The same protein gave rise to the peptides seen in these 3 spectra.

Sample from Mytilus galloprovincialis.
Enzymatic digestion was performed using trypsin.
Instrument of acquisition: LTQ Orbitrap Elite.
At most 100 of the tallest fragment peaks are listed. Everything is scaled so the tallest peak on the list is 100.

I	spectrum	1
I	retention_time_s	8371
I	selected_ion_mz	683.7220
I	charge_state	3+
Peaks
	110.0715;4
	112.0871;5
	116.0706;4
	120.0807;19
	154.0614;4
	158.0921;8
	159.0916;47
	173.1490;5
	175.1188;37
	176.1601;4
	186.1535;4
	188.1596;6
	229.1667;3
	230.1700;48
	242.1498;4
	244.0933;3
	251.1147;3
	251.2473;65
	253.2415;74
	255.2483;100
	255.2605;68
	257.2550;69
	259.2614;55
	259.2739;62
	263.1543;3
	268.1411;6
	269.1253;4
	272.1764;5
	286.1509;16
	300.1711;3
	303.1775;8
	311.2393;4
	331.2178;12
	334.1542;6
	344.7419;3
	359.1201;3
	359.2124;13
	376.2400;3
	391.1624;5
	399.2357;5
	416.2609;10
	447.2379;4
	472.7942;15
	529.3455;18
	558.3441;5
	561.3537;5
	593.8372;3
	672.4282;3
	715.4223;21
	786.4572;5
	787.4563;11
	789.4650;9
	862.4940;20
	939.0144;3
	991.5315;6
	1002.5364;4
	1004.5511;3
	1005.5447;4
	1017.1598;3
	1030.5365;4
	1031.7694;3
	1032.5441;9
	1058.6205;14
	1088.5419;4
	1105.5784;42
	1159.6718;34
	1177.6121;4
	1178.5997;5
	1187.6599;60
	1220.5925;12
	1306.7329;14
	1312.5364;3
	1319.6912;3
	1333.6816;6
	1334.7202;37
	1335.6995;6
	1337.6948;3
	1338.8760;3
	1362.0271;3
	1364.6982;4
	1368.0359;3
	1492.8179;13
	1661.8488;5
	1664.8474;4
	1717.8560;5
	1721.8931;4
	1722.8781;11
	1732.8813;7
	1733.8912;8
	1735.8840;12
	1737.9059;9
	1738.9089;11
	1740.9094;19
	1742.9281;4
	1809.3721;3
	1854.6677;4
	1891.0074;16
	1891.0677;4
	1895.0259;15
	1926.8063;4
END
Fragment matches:
1187.6599 b6
230.1700 cleaved tag
159.0916 imm W
1105.5784 y8
175.1188 y1
1334.7202 b7
1159.6718 a6
715.4223 y5
862.4940 y6
120.0807 imm F
529.3455 y4
286.1509 y2-NH3
472.7942 b4²⁺
1058.6205 b5
1306.7329 a7
359.2124 b1
1220.5925 y9
331.2178 a1
416.2609 y3
303.1775 y2
158.0921 y1-NH3
1333.6816 y10
991.5315 y7
391.1624 int. NEF
399.2357 y3-NH3
112.0871 imm R-NH3
447.2379 int. FWL
1088.5419 y8-NH3
359.1201 int. DNE
Top hit: [TMT6plex]-EK[TMT6plex]LDNEFWLLQR
Confidence: secure, 99%

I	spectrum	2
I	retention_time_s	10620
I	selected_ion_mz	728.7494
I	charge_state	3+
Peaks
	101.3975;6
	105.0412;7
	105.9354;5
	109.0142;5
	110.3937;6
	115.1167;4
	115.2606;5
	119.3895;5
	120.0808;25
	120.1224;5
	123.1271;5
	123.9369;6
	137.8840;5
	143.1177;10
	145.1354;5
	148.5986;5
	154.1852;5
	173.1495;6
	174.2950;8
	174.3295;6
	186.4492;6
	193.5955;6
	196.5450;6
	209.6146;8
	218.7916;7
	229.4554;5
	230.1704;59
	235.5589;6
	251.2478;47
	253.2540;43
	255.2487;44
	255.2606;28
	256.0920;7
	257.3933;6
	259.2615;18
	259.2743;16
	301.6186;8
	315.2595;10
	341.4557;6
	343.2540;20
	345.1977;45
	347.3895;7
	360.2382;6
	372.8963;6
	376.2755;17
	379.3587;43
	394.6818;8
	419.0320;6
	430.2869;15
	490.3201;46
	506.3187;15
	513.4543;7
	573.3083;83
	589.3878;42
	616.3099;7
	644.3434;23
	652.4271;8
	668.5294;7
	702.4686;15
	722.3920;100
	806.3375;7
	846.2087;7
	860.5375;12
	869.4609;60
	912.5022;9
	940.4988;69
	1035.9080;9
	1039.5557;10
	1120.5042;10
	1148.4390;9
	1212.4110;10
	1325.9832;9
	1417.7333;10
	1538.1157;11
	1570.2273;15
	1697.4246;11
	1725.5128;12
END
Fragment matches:
722.3920 b4
940.4988 b6
869.4609 b5
230.1704 cleaved tag
490.3201 y2
589.3878 y3
120.0808 imm F
343.2540 b1
376.2755 y1
506.3187 b2
702.4686 y4
860.5375 y6
1039.5557 b7
315.2595 a1
912.5022 a6
Top hit: [TMT6plex]-IYTDFAVGLDSAIVNK[TMT6plex]
Confidence: secure, 99%

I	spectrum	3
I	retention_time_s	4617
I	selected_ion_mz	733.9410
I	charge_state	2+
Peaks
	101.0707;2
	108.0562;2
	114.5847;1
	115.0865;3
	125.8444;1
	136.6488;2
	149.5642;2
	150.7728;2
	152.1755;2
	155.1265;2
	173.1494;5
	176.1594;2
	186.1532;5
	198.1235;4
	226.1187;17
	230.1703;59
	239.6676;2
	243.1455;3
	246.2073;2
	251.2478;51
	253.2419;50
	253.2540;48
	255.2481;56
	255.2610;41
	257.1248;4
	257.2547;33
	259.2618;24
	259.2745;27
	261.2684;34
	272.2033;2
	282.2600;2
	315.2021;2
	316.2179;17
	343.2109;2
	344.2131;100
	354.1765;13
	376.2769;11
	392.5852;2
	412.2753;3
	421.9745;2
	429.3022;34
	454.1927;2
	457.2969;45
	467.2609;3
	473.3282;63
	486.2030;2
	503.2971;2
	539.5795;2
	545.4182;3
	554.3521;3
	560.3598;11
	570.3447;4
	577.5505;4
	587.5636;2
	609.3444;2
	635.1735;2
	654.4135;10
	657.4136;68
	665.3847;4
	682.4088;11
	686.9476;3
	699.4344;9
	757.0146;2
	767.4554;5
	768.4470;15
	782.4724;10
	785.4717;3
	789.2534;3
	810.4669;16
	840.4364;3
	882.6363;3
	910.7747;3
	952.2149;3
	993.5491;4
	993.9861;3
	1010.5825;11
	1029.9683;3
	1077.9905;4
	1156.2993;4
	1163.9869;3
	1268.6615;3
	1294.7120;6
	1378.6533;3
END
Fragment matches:
344.2131 b1
657.4136 y4
473.3282 y2
230.1703 cleaved tag
457.2969 b2
429.3022 a2
226.1187 int. PQ
316.2179 a1
810.4669 b5
768.4470 y5-NH3
354.1765 int. PQQ
682.4088 b4
560.3598 y3
1010.5825 y7
376.2769 y1
654.4135 a4
782.4724 a5
767.4554 y5-H2O
198.1235 int. PQ-CO
993.5491 y7-NH3
665.3847 b4-NH3
257.1248 int. QQ
785.4717 y5
554.3521 b3
467.2609 int. LPQQ
101.0707 imm Q
Top hit: [TMT6plex]-NLPQQPSPK[TMT6plex]
Confidence: secure, 99%

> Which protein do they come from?
Transmembrane protein 143 (MGAL_10B009482, A0A8B6FQ82).

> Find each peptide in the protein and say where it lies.
IYTDFAVGLDSAIVNK (142-157), EKLDNEFWLLQR (188-199), NLPQQPSPK (498-506).

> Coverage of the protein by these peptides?
7%, that is 37 of 543 residues.